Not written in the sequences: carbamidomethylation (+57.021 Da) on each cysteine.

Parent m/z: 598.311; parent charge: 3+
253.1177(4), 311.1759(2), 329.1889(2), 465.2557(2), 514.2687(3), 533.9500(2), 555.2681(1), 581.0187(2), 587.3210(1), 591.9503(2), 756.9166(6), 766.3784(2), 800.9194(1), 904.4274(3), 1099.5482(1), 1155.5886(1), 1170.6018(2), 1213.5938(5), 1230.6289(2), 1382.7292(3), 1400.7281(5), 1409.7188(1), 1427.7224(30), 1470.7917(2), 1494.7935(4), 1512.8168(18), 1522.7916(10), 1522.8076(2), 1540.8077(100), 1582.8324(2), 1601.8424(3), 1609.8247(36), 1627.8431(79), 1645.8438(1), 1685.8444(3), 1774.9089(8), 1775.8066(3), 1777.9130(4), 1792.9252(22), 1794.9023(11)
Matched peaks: no assignments
Peptide call: none found

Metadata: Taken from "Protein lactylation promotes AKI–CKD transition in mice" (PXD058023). Sample organism: Mus musculus. Recorded for this sample: material: kidney. Digestion enzyme: trypsin. Spectra from timsTOF Pro. Fragment peaks have been charge-reduced to 1+ wherever their charge could be determined.